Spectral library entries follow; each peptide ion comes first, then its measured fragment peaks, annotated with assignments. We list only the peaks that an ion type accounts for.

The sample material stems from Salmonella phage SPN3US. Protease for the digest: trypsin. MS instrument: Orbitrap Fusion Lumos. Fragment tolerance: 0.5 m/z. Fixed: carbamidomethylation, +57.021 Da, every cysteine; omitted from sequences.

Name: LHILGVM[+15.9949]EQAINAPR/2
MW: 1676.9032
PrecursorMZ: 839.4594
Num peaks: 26
110.11 7 imm. H
223.14 20 a2
234.17 16 b2-NH3
251.15 100 b2
255.15 3 y2-NH3
272.20 7 y2
343.28 5 y3
346.22 5 b3-H2O
364.26 71 b3
365.23 24 b3 M+1
449.34 4 a4
457.23 6 y4
458.31 2 y4 M+1
477.31 7 b4
534.35 4 b5
570.30 4 y5
605.47 4 a6
633.42 6 b6
641.39 4 y6
769.42 6 y7
770.48 4 y7 M+1
898.52 4 y8
1045.48 5 y9
1080.55 3 a10
1201.58 7 y11
1314.72 4 y12
Match confidence: almost certain

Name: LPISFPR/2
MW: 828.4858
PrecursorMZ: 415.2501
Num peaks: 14
175.18 5 y1
183.18 62 a2
211.19 26 b2
255.15 12 y2-NH3
272.19 6 y2
358.70 47 y6 2+
419.24 7 y3
506.28 100 y4
507.25 4 y4 M+1
601.31 3 y5-H2O
619.33 63 y5
620.32 3 y5 M+1
716.38 29 y6
717.31 2 y6 M+1
Match confidence: almost certain

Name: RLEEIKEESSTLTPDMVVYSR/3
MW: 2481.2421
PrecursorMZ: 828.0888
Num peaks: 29
129.08 17 a1
136.10 7 imm. Y
175.06 16 y1
213.10 10 y3 2+
399.25 8 b3
425.13 10 y3
500.24 8 a4
514.39 15 b8 2+
524.28 17 y4
528.20 21 b4
534.42 8 y9 2+
613.28 12 a5
623.34 12 y5
641.29 44 b5 or y11 2+
651.73 8 b11 2+
699.41 6 b12-H2O 2+
749.93 7 b13-H2O 2+
754.25 27 y6
769.44 12 b6
822.17 13 precursor-H2O 3+
869.33 13 y7
898.39 8 b7
966.29 100 y8
967.25 24 y8 M+1
1027.48 7 b8
1067.42 30 y9
1068.40 7 y9 M+1
1114.43 7 b9
1180.48 9 y10
Match confidence: almost certain